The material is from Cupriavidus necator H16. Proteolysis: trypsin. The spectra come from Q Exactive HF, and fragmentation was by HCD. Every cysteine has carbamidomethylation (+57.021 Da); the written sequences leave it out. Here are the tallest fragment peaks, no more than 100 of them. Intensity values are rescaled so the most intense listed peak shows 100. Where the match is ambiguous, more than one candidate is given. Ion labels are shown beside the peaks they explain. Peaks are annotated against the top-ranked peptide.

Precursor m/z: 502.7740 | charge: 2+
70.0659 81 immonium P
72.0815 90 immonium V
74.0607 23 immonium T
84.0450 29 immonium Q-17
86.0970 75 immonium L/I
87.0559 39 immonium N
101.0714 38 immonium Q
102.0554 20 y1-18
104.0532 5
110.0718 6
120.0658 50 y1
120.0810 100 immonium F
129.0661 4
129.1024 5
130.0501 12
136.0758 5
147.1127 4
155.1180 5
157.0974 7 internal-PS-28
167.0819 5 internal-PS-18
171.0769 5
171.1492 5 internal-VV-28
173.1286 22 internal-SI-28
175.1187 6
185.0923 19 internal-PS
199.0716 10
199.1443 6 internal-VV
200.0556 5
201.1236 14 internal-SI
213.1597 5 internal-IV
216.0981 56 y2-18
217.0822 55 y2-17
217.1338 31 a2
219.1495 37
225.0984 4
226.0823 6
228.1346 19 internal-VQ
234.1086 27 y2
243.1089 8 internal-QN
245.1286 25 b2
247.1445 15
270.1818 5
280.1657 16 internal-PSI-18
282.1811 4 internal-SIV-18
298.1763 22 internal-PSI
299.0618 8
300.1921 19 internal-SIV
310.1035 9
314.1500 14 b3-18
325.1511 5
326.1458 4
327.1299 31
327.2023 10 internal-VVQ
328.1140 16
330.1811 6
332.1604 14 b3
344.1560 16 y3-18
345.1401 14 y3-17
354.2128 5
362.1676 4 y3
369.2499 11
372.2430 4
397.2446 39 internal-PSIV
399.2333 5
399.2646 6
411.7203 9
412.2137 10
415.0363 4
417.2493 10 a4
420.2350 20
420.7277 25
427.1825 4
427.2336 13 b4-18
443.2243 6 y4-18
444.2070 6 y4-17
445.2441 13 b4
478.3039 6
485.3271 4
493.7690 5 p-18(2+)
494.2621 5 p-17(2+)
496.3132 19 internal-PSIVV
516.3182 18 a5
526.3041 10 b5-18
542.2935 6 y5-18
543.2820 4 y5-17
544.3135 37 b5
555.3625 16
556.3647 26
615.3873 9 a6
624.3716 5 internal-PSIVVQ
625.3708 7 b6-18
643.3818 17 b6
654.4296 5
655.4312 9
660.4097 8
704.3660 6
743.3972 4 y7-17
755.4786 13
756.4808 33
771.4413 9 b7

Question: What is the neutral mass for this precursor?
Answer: The calculation (m/z − 1.00728) × 2 returns 1003.533 Da.

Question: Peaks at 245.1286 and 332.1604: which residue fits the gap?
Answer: The gap is 87.0318, which matches serine (S), residue mass 87.0320.

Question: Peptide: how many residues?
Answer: 9 residues in total.

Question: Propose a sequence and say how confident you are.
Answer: FPSIVVQNT
Assignment confidence: 99%
Next best: none found

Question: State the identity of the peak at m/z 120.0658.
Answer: mz=120.0658; ion=y1; description=the last residue (T), charge 1+

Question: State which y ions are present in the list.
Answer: y1, y2 and y3.

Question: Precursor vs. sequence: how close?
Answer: The expected m/z is 502.7742, making the error -0.4 ppm.